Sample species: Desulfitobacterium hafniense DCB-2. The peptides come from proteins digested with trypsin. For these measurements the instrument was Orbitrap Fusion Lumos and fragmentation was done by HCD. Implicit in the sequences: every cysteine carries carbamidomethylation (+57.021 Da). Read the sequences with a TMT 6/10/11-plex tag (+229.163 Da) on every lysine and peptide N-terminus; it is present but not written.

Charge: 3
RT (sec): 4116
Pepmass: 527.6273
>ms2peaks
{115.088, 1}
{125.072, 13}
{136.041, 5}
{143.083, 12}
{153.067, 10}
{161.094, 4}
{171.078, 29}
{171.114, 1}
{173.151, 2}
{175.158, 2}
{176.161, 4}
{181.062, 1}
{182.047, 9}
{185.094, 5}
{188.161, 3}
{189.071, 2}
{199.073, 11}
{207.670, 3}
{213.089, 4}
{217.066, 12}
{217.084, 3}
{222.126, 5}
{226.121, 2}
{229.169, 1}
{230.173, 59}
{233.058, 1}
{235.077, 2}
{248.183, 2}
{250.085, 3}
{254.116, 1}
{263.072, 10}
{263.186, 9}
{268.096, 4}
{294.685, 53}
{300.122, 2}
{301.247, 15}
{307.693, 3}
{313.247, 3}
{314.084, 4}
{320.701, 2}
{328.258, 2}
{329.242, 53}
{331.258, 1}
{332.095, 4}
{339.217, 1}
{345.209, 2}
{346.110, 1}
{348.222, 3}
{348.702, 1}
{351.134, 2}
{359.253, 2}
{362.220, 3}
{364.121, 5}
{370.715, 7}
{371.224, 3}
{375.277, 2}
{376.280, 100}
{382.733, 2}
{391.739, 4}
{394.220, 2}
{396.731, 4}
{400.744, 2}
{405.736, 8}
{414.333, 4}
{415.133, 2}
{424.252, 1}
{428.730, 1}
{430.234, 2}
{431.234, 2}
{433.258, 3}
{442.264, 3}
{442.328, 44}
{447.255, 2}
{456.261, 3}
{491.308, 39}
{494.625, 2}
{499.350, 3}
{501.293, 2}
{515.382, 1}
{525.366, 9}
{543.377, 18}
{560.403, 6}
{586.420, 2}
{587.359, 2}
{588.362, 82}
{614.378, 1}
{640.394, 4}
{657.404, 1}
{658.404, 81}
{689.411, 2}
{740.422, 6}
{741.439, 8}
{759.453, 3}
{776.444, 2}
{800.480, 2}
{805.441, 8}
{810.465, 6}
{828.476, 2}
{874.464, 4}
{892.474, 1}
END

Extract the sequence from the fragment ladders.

From precursor m/z 527.6273 and charge 3+, the neutral mass comes to 1579.860 Da.

y series, reading in from the C-terminus, initial value water plus a proton (19.018):
y1 376.280: +357.262 = K(+229.16)
y2 491.308: +115.028 = D
y3 588.362: +97.054 = P
y4 689.411: +101.049 = T
y5 776.444: +87.033 = S
Going from the last y ion to the whole peptide (MH+): 804.42 = an open gap

b fragments, read from the N-terminus, starting with one proton (1.007):
b1 329.242: +328.235 = V with the terminal +229.16
b2 442.328: +113.086 = L/I
b3 543.377: +101.049 = T
b4 658.404: +115.027 = D
b5 805.441: +147.037 = M(+15.99)
b6 892.474: +87.033 = S

Peptide: VITDM[Oxidation]STPDK | calculated mass: 1579.853 Da. The ladders do not distinguish L from I.

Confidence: near certain
Fragment annotation:
| m/z | ion |
|---|---|
| 185.094 | internal PD-CO |
| 199.073 | internal TD-H2O |
| 213.089 | internal PD |
| 217.066 | internal M[Oxidation]S-H2O |
| 217.084 | internal TD |
| 230.173 | cleaved tag |
| 235.077 | internal M[Oxidation]S |
| 263.072 | internal DM[Oxidation] |
| 294.685 | y3(2+) |
| 301.247 | a1 |
| 329.242 | b1 |
| 345.209 | y4(2+) |
| 346.110 | internal TDM[Oxidation]-H2O |
| 359.253 | y1-NH3 |
| 364.121 | internal TDM[Oxidation] |
| 376.280 | y1 |
| 414.333 | a2 |
| 442.328 | b2 |
| 491.308 | y2 |
| 515.382 | a3 |
| 525.366 | b3-H2O |
| 543.377 | b3 |
| 588.362 | y3 |
| 640.394 | b4-H2O |
| 658.404 | b4 |
| 689.411 | y4 |
| 741.439 | b5-CH4SO |
| 776.444 | y5 |
| 805.441 | b5 |
| 828.476 | b6-CH4SO |
| 874.464 | b6-H2O |
| 892.474 | b6 |